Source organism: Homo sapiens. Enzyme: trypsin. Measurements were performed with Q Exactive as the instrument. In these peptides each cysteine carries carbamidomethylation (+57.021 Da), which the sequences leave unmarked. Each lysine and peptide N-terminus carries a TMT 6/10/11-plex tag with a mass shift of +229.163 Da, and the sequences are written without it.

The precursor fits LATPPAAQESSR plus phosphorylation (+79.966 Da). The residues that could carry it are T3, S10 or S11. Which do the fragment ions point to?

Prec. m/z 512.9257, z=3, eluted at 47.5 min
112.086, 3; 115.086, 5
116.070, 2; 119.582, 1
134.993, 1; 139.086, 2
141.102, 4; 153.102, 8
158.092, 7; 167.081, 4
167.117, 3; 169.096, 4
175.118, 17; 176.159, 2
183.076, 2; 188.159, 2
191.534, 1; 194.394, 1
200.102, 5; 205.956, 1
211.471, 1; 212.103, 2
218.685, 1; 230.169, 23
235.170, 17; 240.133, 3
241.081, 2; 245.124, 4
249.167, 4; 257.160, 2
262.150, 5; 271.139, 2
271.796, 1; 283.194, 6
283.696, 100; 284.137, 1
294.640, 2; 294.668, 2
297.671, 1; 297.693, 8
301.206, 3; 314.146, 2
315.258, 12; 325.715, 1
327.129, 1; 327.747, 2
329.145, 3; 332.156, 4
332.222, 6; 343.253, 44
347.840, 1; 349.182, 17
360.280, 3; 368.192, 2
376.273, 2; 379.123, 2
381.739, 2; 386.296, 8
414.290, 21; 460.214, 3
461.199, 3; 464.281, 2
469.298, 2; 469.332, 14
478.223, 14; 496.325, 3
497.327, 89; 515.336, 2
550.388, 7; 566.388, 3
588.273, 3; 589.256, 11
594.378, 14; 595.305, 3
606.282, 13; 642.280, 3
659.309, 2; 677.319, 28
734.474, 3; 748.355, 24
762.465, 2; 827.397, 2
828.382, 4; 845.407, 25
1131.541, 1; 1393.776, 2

The answer is T3, corresponding to LAT[Phospho]PPAAQESSR. Supporting ion data: y(6) at 677.319, y(7) at 748.355 and y(8) at 845.407. Fit: T3, not S10. ion(s): y(6) at 677.319, y(7) at 748.355 and y(8) at 845.407 | fits: T3 | does not fit: S11.

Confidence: very high
Fragment ions:
175.118 y(1) +R
262.150 y(2) +S
349.182 y(3) +S
478.223 y(4) +E
606.282 y(5) +Q
677.319 y(6) +A
748.355 y(7) +A
845.407 y(8) +P
343.253 b(1) +L
414.290 b(2) +A
595.305 b(3) +T[Phospho]
158.092 y(1)-NH3
245.124 y(2)-NH3
332.156 y(3)-NH3
460.214 y(4)-H2O
461.199 y(4)-NH3
588.273 y(5)-H2O
589.256 y(5)-NH3
294.640 y(5)-H2O++
659.309 y(6)-H2O
827.397 y(8)-H2O
828.382 y(8)-NH3
497.327 b(3)-H3PO4
594.378 b(4)-H3PO4
762.465 b(6)-H3PO4
315.258 a(1)
386.296 a(2)
141.102 internal PA-CO
169.096 internal PA
200.102 internal AQ
240.133 internal PAA
271.139 internal AAQ
329.145 internal AQE
368.192 internal PAAQ
112.086 immonium R-NH3
230.169 whole tag